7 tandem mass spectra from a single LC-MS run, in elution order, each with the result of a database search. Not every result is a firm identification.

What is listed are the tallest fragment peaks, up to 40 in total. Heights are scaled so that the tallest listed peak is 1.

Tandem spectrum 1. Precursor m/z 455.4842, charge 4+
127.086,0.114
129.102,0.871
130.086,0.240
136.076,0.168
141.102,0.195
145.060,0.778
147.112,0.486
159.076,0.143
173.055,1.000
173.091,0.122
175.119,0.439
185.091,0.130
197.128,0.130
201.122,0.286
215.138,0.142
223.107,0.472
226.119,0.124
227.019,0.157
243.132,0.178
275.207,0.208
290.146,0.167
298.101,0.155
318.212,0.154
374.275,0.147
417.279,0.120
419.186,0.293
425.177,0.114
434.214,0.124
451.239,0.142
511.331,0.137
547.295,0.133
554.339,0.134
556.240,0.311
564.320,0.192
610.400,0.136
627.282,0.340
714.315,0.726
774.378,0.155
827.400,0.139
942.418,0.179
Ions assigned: 175.119 is y1+, 290.146 is y2+, 419.186 is y3+, 556.240 is y4+, 627.282 is y5+, 714.315 is y6+, 827.400 is y7+, 942.418 is y8+, 451.239 is b3+, 564.320 is b4+, 434.214 is b3-NH3+, 547.295 is b4-NH3+, 425.177 is internal SAHE
Peptide: KH[Carbamidomethyl]QLLEADISAHEDR
Certainty: 0.45
Alternative assignments: [Carbamidomethyl]-KHQLLEADISAHEDR - 0.25; another sequence or form - 0.30
Positional isomers that this scan does not fully resolve.
Precursor neutral mass: 1817.908 Da

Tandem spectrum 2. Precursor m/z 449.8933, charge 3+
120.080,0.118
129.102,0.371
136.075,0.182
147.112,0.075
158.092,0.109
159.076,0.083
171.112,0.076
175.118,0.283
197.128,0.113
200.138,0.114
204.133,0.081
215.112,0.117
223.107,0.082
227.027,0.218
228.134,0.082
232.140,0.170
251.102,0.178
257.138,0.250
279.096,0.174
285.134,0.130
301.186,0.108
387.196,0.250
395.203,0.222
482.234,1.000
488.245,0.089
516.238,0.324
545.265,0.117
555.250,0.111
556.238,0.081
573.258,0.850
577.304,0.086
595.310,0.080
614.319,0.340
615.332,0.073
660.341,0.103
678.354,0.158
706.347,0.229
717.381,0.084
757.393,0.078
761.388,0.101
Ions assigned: 175.118 is y1+, 232.140 is y2+, 395.203 is y3+, 482.234 is y4+, 595.310 is y5+, 678.354 is y6+, 387.196 is b3+, 516.238 is b4+, 573.258 is b5+, 158.092 is y1-NH3+, 215.112 is y2-NH3+, 577.304 is y5-H2O+, 660.341 is y6-H2O+, 757.393 is y7-H2O+, 555.250 is b5-H2O+, 556.238 is b5-NH3+, 488.245 is a4+, 545.265 is a5+, 197.128 is internal T[Dehydrated]L, 223.107 is internal SY-CO, 251.102 is internal SY, 136.075 is immonium Y
Peptide: RTEEGPT[Dehydrated]LSYGR
Certainty: 0.85
Alternative assignments: another sequence or form - 0.15
Error: +0.1 ppm | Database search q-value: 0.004 | Organism: Homo sapiens | Precursor neutral mass: 1346.658 Da | Order taken from the database: R1-E3

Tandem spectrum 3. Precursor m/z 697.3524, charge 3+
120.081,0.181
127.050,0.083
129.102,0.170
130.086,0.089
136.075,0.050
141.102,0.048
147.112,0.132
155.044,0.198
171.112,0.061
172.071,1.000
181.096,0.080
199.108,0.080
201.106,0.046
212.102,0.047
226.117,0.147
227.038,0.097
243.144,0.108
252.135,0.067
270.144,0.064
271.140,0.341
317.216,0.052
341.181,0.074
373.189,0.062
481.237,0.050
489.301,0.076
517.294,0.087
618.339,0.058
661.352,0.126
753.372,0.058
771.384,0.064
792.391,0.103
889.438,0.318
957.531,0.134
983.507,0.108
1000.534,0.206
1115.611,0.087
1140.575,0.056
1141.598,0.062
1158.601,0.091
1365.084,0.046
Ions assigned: 147.112 is y1+, 317.216 is y3+, 489.301 is y5+, 618.339 is y6+, 1000.534 is y9+, 1158.601 is y11+, 172.071 is b2+, 271.140 is b3+, 129.102 is y1-H2O+, 130.086 is y1-NH3+, 983.507 is y9-NH3+, 1140.575 is y11-H2O+, 1141.598 is y11-NH3+, 155.044 is b2-NH3+, 243.144 is a3+, 171.112 is internal GL, 181.096 is internal PT-H2O, 199.108 is internal PT, 212.102 is internal PN, 252.135 is internal PTA-H2O, 270.144 is internal PTA, 341.181 is internal PTAA, 120.081 is immonium F
Peptide: GNVFSSPTAAGTPNK[Carbamyl]ETAGLK
Certainty: 0.35
Alternative assignments: another sequence or form - 0.65
Precursor neutral mass: 2089.035 Da

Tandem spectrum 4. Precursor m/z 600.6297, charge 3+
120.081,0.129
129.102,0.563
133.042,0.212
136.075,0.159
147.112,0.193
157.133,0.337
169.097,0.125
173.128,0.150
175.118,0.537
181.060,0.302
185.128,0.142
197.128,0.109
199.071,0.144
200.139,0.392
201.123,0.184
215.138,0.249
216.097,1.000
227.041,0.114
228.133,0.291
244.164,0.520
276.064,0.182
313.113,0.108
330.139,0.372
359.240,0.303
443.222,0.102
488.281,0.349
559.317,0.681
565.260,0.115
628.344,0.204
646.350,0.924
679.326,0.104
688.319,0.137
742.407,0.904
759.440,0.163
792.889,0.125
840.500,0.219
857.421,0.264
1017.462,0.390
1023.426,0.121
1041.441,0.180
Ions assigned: 175.118 is y1+, 359.240 is y3+, 488.281 is y4+, 559.317 is y5+, 646.350 is y6+, 759.440 is y7+, 679.326 is y13++, 792.889 is y15++, 216.097 is b2+, 330.139 is b3+, 443.222 is b4+, 1041.441 is b10+, 628.344 is y6-H2O+, 742.407 is y7-NH3+, 199.071 is b2-NH3+, 313.113 is b3-NH3+, 1023.426 is b10-H2O+, 157.133 is internal AI-CO, 173.128 is internal VT-CO, 185.128 is internal AI, 200.139 is internal NI-CO, 201.123 is internal VT, 228.133 is internal NI
Peptide: SQNIVTDSSSLSAEAIR, carrying a sodium ion in place of a proton (+21.982 Da) at an undetermined site
Certainty: 0.90
Organism: Homo sapiens | Precursor neutral mass: 1798.867 Da

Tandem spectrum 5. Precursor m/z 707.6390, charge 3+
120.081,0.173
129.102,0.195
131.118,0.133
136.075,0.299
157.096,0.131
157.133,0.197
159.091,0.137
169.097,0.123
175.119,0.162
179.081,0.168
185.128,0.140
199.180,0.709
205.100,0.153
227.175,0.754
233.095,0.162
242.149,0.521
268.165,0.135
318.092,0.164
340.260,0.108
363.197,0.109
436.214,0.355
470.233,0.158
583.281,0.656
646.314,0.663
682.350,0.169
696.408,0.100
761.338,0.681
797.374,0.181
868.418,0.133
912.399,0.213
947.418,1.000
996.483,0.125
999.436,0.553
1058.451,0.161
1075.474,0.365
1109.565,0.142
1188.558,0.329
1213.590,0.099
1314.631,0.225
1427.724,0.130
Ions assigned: 175.119 is y1+, 436.214 is y4+, 583.281 is y5+, 682.350 is y6+, 797.374 is y7+, 912.399 is y8+, 999.436 is y9+, 318.092 is internal SDD, 120.081 is immonium F
Peptide: N[Deamidated]GVGTSSSMGSGVSDDVFSSSR
Certainty: 0.70
Alternative assignments: another sequence or form - 0.30
Precursor neutral mass: 2119.895 Da

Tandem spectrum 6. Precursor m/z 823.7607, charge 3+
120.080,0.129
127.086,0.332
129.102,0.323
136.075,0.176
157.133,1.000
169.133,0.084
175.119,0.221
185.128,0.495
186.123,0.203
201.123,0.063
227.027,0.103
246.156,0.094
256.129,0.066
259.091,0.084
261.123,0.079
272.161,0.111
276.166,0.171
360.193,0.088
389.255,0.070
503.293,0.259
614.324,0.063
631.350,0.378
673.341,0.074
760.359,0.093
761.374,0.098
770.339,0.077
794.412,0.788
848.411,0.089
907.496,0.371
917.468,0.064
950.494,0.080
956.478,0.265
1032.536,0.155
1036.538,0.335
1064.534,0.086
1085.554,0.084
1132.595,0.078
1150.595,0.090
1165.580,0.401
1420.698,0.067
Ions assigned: 175.119 is y1+, 276.166 is y2+, 503.293 is y4+, 631.350 is y5+, 794.412 is y6+, 907.496 is y7+, 1036.538 is y8+, 1165.580 is y9+, 185.128 is b2+, 272.161 is b3+, 1032.536 is b10+, 186.123 is y3-H2O++, 614.324 is y5-NH3+, 1420.698 is y11-NH3+, 157.133 is a2+, 201.123 is internal LS, 259.091 is internal EE, 261.123 is internal PY, 360.193 is internal PYV, 136.075 is immonium Y
Peptide: ALSSEGKPYVTK[Carbamyl]EELYQNLTR
Certainty: 0.90
Error: +2.2 ppm | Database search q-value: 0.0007 | Organism: Homo sapiens | Precursor neutral mass: 2468.260 Da | Order taken from the database: A1-L2, S4-V10, T11-K12, N18-L19

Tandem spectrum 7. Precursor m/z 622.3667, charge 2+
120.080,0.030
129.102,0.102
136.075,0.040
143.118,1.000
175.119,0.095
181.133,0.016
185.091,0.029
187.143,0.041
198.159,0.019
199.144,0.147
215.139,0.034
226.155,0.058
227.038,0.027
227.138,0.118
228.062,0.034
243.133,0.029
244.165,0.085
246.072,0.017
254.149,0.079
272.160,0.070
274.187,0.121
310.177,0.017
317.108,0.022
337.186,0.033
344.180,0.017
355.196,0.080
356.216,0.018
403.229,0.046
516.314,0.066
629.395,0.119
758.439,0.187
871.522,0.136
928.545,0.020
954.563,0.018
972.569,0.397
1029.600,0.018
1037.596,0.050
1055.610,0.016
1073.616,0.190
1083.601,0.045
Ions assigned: none made
Peptide: no confident match
Precursor neutral mass: 1242.719 Da

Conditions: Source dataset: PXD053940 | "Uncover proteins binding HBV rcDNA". The sample is from Homo sapiens. Host proteins taking part in repair of hepatitis B virus relaxed circular DNA into cccDNA were sought with an in vitro repair system. Streptavidin beads carrying biotinylated HBV rcDNA, or beads without rcDNA as control, were incubated with HepG2-NTCP-K7 cell extract, and the bound proteins were identified by mass spectrometry. Biotinylated HBV rcDNA on streptavidin magnetic beads incubated 5 min with HepG2-NTCP-K7 extract; washed, proteins eluted in 8 M urea, digested; LC-MS/MS on Orbitrap Exploris 480. Sample conditions: strain: HepG2-NTCP-K7; material: cell extract; time: 5 min; extract: streptavidin bead pull-down, urea elution. For digestion, trypsin was used. These are HCD spectra acquired on Orbitrap Exploris 480.